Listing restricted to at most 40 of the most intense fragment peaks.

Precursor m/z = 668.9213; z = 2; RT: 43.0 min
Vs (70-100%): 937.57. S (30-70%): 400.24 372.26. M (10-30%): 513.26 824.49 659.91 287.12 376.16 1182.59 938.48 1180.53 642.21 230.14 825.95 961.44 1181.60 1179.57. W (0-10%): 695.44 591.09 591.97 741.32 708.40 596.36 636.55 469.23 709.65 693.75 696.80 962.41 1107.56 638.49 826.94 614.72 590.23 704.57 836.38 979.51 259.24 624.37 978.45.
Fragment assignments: 376.16 y1 | 513.26 y2 | 642.21 y3 | 741.32 y4 | 937.57 y6 | 287.12 b1 | 400.24 b2 | 596.36 b4 | 695.44 b5 | 824.49 b6 | 961.44 b7 | 624.37 y3-H2O | 259.24 a1 | 372.26 a2 | 659.91 parent-H2O²⁺ | 938.48 y6 iso1 | 962.41 b7 iso1
Matches:
- (tmt)-GIPVVEHK(tmt) - 99%
PTMs: a TMT 6/10/11-plex tag on the N-terminus and a TMT 6/10/11-plex tag on K8
Elemental formula: C56[13C]8H107N13[15N]2O15
Theoretical neutral mass: 1335.8280 Da
Error: +0.0 ppm
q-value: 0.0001
Precursor neutral mass: 1335.828 Da
Stretches of unproven order: P3-V4

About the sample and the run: Taxonomy: Homo sapiens. Digest: trypsin. Which instrument and fragmentation? Orbitrap Fusion and CID. The fragment scans are low resolution (about ±0.5 m/z).